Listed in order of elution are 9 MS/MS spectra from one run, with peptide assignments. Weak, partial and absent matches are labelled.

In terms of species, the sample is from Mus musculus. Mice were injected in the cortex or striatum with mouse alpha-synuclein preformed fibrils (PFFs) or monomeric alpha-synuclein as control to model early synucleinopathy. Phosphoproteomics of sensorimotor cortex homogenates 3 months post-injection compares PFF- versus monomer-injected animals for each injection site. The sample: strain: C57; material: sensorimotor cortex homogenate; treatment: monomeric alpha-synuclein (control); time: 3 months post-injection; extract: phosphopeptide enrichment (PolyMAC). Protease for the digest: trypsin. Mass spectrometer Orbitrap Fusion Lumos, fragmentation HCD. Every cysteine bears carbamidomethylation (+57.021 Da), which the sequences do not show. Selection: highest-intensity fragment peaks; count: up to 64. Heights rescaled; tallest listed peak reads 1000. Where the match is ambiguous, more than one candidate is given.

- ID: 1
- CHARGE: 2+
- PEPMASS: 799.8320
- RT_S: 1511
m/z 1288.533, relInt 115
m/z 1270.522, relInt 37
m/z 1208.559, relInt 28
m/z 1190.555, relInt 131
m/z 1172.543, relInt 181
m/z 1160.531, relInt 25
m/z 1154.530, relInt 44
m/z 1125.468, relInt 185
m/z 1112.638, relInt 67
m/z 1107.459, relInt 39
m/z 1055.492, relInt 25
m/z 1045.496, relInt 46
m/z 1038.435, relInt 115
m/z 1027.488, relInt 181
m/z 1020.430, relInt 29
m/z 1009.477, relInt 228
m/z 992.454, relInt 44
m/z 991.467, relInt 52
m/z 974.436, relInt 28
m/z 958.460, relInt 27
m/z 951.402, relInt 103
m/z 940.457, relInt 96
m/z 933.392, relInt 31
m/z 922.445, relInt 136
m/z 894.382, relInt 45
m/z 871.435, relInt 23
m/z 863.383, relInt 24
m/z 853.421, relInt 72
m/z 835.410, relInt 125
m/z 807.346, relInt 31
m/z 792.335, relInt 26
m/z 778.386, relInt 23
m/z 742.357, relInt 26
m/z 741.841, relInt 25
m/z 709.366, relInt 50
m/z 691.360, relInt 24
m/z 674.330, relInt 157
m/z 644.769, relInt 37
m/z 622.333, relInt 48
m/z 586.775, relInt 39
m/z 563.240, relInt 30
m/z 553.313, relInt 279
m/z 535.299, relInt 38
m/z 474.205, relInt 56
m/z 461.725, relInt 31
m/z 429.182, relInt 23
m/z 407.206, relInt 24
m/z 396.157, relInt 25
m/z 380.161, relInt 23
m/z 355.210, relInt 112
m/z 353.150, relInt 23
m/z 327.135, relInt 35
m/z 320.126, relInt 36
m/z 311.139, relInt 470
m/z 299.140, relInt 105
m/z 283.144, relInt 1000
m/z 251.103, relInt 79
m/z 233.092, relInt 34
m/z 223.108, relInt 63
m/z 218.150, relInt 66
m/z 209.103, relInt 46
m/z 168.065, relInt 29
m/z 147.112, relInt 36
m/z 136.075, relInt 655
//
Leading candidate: FYYSSGSSS(ph)PTHAK (fairly high, 95%)
Modified residues: phosphorylation on S9
Chemical formula: C68H96N17O26P
Mass error: +2.8 ppm
Matched intensity: 73%
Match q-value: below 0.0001
From protein: Claudin-11 (Cldn11, Q60771)
Species: Mus musculus
Order not fixed by the main ion series: F1-Y2, S8-S9, P10-T11
Ions assigned: {"136.08": "imm(Y)", "147.11": "y1", "218.15": "y2", "223.11": "internal YS-CO", "233.09": "internal YS-H2O", "251.10": "internal YS", "283.14": "a2", "299.14": "internal YY-CO", "311.14": "b2", "327.14": "internal YY", "355.21": "y3", "407.21": "internal PTHA", "474.21": "b3", "535.30": "y5-H2O", "553.31": "y5", "563.24": "y11(2+)", "622.33": "y6-H3PO4", "644.77": "y12(2+)", "709.37": "y7-H3PO4", "792.34": "b7", "807.35": "y7", "853.42": "y9-H3PO4", "894.38": "y8", "933.39": "y9-H2O", "940.46": "y10-H3PO4", "951.40": "y9", "1020.43": "y10-H2O", "1027.49": "y11-H3PO4", "1038.44": "y10", "1107.46": "y11-H2O", "1125.47": "y11", "1190.56": "y12-H3PO4", "1270.52": "y12-H2O", "1288.53": "y12"}

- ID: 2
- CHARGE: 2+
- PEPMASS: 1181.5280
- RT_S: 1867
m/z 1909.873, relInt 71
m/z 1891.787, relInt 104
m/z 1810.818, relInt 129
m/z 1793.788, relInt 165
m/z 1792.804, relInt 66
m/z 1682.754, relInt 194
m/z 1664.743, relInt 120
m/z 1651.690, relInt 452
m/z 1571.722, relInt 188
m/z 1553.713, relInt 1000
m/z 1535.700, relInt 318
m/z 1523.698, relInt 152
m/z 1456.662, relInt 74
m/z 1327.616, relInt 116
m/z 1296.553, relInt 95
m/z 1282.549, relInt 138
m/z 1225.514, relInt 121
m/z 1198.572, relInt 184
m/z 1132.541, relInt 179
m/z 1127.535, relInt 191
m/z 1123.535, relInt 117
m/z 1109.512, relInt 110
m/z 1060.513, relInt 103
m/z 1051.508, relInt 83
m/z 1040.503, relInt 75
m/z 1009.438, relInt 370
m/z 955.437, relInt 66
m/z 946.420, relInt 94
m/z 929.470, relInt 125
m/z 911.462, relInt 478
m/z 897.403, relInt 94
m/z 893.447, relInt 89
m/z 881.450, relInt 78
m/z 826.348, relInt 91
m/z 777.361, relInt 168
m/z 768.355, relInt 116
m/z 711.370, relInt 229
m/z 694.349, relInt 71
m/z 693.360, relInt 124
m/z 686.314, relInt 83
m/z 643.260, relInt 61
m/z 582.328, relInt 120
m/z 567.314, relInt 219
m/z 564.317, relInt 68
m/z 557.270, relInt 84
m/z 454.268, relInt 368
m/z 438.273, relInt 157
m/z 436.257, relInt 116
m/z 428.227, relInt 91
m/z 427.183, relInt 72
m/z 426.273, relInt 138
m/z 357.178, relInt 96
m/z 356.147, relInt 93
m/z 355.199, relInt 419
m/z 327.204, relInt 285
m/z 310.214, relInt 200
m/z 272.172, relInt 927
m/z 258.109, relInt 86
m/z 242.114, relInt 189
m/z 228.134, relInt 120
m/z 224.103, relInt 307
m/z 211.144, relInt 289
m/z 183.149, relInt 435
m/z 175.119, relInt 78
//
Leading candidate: GSPIVQEPEEASEPKEESS(ph)PR (fairly high, 95%) / GSPIVQEPEEASEPKEES(ph)SPR (very low, 5%)
Modified residues: phosphorylation on S19
Chemical formula: C95H153N26O42P
Mass error: +1.7 ppm
Matched intensity: 82%
From protein: Ankyrin-2 (Ank2, Q8C8R3)
Species: Mus musculus
Order not fixed by the main ion series: G1-S2, P8-E10, S12-E13, P14-S19
Ions assigned (top candidate): {"175.12": "y1", "183.15": "internal PI-CO", "211.14": "internal PI", "224.10": "b3-H2O", "228.13": "internal VQ", "242.11": "b3", "258.11": "internal QE", "272.17": "y2", "310.21": "internal PIV", "327.20": "a4", "355.20": "b4", "356.15": "internal EPE", "357.18": "internal VQE", "426.27": "a5", "427.18": "internal PEEA", "428.23": "y4-H3PO4", "436.26": "b5-H2O", "438.27": "internal PIVQ", "454.27": "b5", "557.27": "y5-H3PO4", "564.32": "b6-H2O", "567.31": "internal PIVQE", "582.33": "b6", "643.26": "internal PEEASE", "686.31": "y6-H3PO4", "693.36": "b7-H2O", "694.35": "b7-NH3", "711.37": "b7", "777.36": "y14-H3PO4(2+)", "826.35": "y14(2+)", "911.46": "y8-H3PO4", "1009.44": "y8", "1040.50": "y9-H3PO4", "1060.51": "y19-H3PO4(2+)", "1109.51": "y19(2+)", "1127.54": "y10-H3PO4", "1132.54": "precursor-H3PO4(2+)", "1198.57": "y11-H3PO4", "1225.51": "y10", "1296.55": "y11", "1327.62": "y12-H3PO4", "1456.66": "y13-H3PO4", "1553.71": "y14-H3PO4", "1651.69": "y14", "1682.75": "y15-H3PO4", "1810.82": "y16-H3PO4", "1909.87": "y17-H3PO4"}

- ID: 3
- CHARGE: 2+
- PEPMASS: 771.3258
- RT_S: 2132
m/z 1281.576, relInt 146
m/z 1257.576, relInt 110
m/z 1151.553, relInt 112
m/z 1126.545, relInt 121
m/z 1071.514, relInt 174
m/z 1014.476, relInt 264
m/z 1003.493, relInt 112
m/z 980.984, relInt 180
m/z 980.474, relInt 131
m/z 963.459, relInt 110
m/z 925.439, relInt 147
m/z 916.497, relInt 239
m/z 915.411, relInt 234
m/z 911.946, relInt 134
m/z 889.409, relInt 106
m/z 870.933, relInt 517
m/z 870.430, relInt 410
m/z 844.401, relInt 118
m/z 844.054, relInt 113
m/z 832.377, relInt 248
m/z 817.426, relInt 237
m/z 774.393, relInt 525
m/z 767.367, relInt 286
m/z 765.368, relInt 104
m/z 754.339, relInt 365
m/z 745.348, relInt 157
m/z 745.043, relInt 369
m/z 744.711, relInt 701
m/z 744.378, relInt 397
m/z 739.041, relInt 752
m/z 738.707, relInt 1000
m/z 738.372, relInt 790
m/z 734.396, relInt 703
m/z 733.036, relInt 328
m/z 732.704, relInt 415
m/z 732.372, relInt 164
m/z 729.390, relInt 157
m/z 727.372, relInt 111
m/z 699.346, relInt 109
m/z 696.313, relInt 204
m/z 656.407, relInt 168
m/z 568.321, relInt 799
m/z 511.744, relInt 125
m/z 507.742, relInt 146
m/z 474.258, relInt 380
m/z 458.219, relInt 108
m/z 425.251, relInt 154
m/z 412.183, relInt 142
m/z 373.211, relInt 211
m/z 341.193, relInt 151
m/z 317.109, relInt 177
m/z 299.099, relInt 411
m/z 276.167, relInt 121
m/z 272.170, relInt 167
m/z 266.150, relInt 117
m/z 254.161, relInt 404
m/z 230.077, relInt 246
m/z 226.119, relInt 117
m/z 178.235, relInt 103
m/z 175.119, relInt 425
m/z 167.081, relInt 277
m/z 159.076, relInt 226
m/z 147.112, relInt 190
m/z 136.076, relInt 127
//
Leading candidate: RPSQPPAS(ph)S(ph)TPEK (medium, 70%) / RPSQPPASS(ph)T(ph)PEK (very low, 10%) / RPSQPPAS(ph)ST(ph)PEK (very low, 5%)
From protein: Protein unc-13 homolog C (Unc13c, Q8K0T7)
Species: Mus musculus
Ions assigned (top candidate): {"147.11": "y1", "254.16": "b2", "341.19": "b3", "373.21": "y3", "474.26": "y4", "734.40": "b7"}

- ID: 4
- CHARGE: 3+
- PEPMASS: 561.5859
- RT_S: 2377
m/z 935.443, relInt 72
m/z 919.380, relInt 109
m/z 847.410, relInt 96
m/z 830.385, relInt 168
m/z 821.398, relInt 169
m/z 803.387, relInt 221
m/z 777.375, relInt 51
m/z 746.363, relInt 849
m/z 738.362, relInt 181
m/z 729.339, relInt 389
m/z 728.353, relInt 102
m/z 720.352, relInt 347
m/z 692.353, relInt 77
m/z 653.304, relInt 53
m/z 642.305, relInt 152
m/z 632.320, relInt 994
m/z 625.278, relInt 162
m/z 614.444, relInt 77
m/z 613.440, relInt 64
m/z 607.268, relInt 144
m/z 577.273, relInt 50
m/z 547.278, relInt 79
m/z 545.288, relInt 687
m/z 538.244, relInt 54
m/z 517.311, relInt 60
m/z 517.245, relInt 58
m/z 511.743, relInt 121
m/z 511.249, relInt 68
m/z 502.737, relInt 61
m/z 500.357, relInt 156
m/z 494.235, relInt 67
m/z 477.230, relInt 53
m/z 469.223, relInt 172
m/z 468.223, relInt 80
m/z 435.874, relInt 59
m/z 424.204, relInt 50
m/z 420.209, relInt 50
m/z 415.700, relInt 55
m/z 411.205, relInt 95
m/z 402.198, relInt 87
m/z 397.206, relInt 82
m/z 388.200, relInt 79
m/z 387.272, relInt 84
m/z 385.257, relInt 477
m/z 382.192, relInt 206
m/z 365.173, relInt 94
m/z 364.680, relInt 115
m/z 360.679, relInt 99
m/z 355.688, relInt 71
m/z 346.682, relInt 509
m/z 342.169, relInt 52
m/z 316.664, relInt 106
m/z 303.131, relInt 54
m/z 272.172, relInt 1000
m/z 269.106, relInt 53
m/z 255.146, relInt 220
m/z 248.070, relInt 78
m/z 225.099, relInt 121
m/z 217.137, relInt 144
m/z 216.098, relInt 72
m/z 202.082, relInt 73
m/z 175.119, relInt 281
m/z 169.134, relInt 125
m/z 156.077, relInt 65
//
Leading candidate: LMHSSS(ph)LTNSCIPR (low, 50%) / LMHSS(ph)SLTNSCIPR (low, 45%)
From protein: 3',5'-cyclic-AMP phosphodiesterase 4D (Pde4d, Q01063)
Species: Mus musculus
Ions assigned (top candidate): {"175.12": "y1", "202.08": "internal NS", "216.10": "internal TN", "217.14": "a2", "225.10": "internal HS", "248.07": "internal SC", "255.15": "y2-NH3", "269.11": "internal MH", "272.17": "y2", "303.13": "internal TNS", "316.66": "y5(2+)", "364.68": "y6-H2O(2+)", "365.17": "y6-NH3(2+)", "382.19": "b3", "385.26": "y3", "415.70": "y7-NH3(2+)", "420.21": "b8-H3PO4(2+)", "469.22": "b4", "477.23": "b9-H3PO4(2+)", "538.24": "b5-H2O", "545.29": "y4", "625.28": "b6-H3PO4", "632.32": "y5", "728.35": "y6-H2O", "729.34": "y6-NH3", "738.36": "b7-H3PO4", "746.36": "y6", "830.39": "y7-NH3", "847.41": "y7", "919.38": "b8-H2O"}

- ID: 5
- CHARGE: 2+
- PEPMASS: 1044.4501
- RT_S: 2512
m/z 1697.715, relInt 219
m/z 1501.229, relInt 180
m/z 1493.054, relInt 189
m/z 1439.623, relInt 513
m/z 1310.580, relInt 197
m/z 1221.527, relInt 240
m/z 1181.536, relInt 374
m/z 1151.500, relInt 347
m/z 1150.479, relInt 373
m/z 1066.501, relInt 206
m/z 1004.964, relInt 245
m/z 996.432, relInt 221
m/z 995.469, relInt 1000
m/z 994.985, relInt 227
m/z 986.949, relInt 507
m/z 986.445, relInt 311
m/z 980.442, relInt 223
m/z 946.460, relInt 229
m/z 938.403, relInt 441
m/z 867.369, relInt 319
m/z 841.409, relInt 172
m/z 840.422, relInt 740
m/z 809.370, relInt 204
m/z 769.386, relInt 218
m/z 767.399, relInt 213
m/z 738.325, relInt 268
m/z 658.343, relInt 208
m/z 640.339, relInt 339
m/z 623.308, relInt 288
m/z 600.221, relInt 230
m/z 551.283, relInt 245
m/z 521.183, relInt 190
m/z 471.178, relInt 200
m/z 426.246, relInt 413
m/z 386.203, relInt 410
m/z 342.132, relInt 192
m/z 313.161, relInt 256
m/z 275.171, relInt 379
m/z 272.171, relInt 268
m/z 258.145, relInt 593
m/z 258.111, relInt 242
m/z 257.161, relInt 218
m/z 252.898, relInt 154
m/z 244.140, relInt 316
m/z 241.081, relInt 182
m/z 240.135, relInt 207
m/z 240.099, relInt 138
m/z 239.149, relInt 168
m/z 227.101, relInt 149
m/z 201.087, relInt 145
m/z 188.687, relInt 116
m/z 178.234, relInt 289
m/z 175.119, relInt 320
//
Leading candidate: RSS(ph)LVDEAPEDEEFEQK (medium, 75%) / RS(ph)SLVDEAPEDEEFEQK (very low, 20%)
From protein: Pericentriolar material 1 protein (Pcm1, Q9R0L6)
Species: Mus musculus
Ions assigned (top candidate): {"201.09": "internal EA", "227.10": "internal PE", "244.14": "b2", "257.16": "y2-H2O", "258.15": "y2-NH3", "275.17": "y2", "313.16": "b3-H3PO4", "342.13": "internal PED", "386.20": "y3-H2O", "426.25": "b4-H3PO4", "551.28": "y4", "640.34": "b6-H3PO4", "738.33": "b6", "769.39": "b7-H3PO4", "809.37": "y6", "840.42": "b8-H3PO4", "867.37": "b7", "938.40": "b8", "995.47": "precursor-H3PO4(2+)", "1066.50": "b10-H3PO4", "1150.48": "y9", "1181.54": "b11-H3PO4", "1221.53": "y10", "1310.58": "b12-H3PO4", "1439.62": "b13-H3PO4"}

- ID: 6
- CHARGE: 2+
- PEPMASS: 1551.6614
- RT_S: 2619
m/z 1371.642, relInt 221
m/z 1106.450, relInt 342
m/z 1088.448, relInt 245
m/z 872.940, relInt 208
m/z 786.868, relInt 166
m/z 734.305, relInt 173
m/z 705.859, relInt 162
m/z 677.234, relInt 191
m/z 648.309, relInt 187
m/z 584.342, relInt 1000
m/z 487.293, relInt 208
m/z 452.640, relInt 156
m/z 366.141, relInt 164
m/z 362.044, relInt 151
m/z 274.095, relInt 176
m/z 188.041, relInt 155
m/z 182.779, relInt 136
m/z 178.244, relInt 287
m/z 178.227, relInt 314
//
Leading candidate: GGSLGCQTETDPDTQSPPYMGATS(ph)PPKDK (low, 45%) / GGSLGCQTETDPDTQS(ph)PPYMGATSPPKDK (very low, 5%)
Ions assigned (top candidate): {"487.29": "y4", "584.34": "y5", "734.31": "y6-NH3", "1088.45": "b11-H2O", "1106.45": "b11"}

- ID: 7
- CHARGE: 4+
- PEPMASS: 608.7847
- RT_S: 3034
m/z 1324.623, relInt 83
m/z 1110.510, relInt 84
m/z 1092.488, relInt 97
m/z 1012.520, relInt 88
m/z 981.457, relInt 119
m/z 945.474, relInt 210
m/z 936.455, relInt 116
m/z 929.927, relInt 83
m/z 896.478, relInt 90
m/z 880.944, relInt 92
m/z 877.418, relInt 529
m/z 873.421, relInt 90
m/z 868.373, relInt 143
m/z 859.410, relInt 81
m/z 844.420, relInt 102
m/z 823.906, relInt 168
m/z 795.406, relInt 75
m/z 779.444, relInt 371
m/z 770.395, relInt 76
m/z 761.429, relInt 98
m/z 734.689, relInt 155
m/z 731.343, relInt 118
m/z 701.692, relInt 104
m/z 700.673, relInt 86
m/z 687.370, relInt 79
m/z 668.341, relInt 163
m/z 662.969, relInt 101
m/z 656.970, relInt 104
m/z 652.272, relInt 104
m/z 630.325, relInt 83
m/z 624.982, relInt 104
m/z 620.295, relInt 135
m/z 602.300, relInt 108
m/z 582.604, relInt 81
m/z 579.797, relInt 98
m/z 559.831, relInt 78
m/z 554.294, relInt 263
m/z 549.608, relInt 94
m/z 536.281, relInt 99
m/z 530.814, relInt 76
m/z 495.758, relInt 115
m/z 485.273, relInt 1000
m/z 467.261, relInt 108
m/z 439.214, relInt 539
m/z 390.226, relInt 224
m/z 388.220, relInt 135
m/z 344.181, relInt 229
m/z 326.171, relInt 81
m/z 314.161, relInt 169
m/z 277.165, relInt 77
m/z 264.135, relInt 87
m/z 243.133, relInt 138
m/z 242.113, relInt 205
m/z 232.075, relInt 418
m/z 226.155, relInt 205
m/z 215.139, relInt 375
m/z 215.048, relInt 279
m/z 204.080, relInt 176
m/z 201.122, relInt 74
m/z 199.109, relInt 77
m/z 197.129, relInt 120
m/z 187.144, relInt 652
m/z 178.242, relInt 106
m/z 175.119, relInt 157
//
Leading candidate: ACTLELGPHQS(ph)PALPKS(ph)PPGSK (high, 99%)
Modified residues: phosphorylation on S11 and phosphorylation on S17
Chemical formula: C99H164N28O37P2S
Mass error: +3.6 ppm
Matched intensity: 62%
From protein: FERM, ARHGEF and pleckstrin domain-containing protein 1 (Farp1, F8VPU2)
Species: Mus musculus
Order not fixed by the main ion series: A1-C2, E5-S11, P12-A13, P15-K16, P19-K22
Ions assigned: {"187.14": "internal TL-CO", "197.13": "internal TL-H2O", "204.08": "a2", "215.14": "internal TL", "226.16": "internal PK", "232.08": "b2", "242.11": "internal PGS", "243.13": "internal LE", "326.17": "internal TLE-H2O", "344.18": "internal TLE", "388.22": "y4", "390.23": "y8-H3PO4(2+)", "439.21": "y8(2+)", "467.26": "y5-H2O", "485.27": "y5", "495.76": "y9(2+)", "530.81": "y11-H3PO4(2+)", "554.29": "y6-H3PO4", "579.80": "y11(2+)", "652.27": "y6", "662.97": "y18(3+)", "700.67": "y19(3+)", "779.44": "y8-H3PO4", "795.41": "y15-H3PO4(2+)", "823.91": "y16-H3PO4(2+)", "859.41": "y8-H2O", "877.42": "y8"}

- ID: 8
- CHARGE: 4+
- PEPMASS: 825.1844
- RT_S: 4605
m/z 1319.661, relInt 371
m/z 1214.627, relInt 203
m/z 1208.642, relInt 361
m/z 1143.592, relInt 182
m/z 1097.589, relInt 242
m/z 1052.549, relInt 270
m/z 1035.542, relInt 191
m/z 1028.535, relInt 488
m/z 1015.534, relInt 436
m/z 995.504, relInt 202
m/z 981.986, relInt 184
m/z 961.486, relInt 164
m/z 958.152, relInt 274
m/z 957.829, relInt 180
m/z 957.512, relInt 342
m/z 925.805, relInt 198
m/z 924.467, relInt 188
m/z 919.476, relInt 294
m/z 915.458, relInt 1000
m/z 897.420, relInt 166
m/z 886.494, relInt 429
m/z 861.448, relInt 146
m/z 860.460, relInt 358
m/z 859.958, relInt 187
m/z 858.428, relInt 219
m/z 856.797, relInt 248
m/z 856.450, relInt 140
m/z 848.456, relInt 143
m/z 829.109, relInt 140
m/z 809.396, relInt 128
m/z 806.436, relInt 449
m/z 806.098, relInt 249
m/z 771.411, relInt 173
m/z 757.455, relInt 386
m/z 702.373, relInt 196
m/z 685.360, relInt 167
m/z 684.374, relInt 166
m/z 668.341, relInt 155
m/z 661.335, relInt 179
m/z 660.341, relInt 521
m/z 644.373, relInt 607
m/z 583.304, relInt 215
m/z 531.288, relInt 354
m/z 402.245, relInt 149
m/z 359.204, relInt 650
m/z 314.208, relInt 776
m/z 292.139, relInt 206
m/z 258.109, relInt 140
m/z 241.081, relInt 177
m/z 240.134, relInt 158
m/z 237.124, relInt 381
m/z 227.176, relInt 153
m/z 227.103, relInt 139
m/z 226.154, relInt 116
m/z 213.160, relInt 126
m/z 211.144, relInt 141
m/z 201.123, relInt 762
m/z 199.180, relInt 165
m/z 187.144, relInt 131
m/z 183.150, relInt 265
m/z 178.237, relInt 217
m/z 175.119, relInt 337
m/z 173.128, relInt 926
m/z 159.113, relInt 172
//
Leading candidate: SLILTSTS(ph)PTLPRPHSPLPGHLGSSPLDSPR (low, 50%) / SLILTS(ph)TSPTLPRPHSPLPGHLGSSPLDSPR (very low, 15%) / SLILTSTSPTLPRPHS(ph)PLPGHLGSSPLDSPR (very low, 10%) / SLILT(ph)STSPTLPRPHSPLPGHLGSSPLDSPR (very low, 5%)
Ions assigned (top candidate): {"173.13": "a2", "175.12": "y1", "183.15": "internal LP-CO", "199.18": "internal LI-CO", "201.12": "b2", "211.14": "internal LP", "227.18": "internal LI", "292.14": "internal PGH", "314.21": "b3", "359.20": "y3", "583.30": "y11(2+)", "660.34": "y13(2+)", "684.37": "y6", "771.41": "y7", "858.43": "y8", "861.45": "y24(3+)", "915.46": "y9", "924.47": "b17-H2O(2+)", "995.50": "y28(3+)", "1028.54": "y10", "1052.55": "y20(2+)", "1319.66": "y13"}

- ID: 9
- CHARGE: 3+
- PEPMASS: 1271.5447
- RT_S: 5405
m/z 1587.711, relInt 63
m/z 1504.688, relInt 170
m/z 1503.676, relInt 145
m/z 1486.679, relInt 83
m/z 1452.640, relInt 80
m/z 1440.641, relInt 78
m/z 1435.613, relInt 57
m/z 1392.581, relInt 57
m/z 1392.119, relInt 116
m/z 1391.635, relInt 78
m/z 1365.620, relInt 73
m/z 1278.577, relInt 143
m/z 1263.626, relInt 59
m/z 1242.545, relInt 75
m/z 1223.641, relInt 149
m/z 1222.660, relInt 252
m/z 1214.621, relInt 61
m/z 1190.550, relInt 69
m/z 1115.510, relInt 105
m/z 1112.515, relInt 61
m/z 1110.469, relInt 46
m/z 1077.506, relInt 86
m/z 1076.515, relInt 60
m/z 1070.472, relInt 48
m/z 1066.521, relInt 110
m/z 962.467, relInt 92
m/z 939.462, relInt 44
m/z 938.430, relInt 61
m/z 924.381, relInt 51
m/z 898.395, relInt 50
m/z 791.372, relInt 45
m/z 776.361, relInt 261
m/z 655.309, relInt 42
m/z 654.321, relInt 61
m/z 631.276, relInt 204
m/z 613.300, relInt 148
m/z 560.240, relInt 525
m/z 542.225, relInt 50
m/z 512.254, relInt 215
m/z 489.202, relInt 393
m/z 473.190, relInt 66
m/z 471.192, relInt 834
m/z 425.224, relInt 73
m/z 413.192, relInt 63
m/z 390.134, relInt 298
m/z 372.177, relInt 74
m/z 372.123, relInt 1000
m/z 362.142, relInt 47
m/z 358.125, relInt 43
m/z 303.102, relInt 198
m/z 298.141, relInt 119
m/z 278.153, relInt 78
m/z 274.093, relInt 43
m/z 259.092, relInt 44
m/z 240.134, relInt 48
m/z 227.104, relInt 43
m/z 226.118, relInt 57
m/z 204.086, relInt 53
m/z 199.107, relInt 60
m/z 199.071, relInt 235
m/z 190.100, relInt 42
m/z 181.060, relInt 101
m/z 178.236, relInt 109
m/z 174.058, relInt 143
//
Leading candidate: (ac)-MESVAAESSPALENEHFQET(ph)PESNNSVYTSFMK (low, 45%) / (ac)-MESVAAESS(ph)PALENEHFQETPESNNSVYTSFMK (low, 40%) / (ac)-MESVAAES(ph)SPALENEHFQETPESNNSVYTSFMK (very low, 10%)
From protein: 5'-AMP-activated protein kinase subunit gamma-1 (Prkag1, O54950)
Species: Mus musculus
Ions assigned (top candidate): {"174.06": "b1", "199.11": "internal PE-CO", "227.10": "internal PE", "278.15": "y2", "303.10": "b2", "362.14": "a3", "372.12": "b3-H2O", "390.13": "b3", "413.19": "internal HFQ", "425.22": "y3", "471.19": "b4-H2O", "489.20": "b4", "512.25": "y4", "542.23": "b5-H2O", "560.24": "b5", "613.30": "y5", "631.28": "b6", "776.36": "y6", "962.47": "y8", "1076.52": "y9", "1190.55": "y10", "1440.64": "b14-H2O", "1503.68": "y13", "1504.69": "y13 isotope"}